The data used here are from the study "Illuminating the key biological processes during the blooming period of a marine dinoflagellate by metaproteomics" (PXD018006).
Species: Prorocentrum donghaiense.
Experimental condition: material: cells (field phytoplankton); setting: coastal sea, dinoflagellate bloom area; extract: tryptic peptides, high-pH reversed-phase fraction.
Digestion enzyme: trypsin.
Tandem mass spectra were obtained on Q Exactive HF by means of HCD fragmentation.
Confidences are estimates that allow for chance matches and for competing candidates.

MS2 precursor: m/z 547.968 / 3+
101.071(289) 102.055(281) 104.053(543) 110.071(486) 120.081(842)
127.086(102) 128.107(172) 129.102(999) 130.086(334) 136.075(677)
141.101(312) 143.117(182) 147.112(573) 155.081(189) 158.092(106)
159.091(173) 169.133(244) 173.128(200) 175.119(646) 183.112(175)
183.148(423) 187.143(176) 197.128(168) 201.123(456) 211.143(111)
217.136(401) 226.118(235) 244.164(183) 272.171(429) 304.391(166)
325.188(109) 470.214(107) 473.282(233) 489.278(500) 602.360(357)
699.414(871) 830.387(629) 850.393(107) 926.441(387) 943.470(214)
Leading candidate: KGVVDSEDLPLNISR
Reliability: probable, 90%
Mods: none | Elemental formula: C70H120N20O25 | Calculated mass: 1640.8733 Da | Share of listed intensity explained: 30% | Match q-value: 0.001 | Stretches of unproven order: K1-D8, N12-S14
What each peak is:
ion	m/z
Imm-E	102.055
y1-NH3	158.092
y1	175.119
int(PLN)	325.188
y4	489.278
y5	602.360
y6	699.414
b8	830.387
b9-NH3	926.441
b9	943.470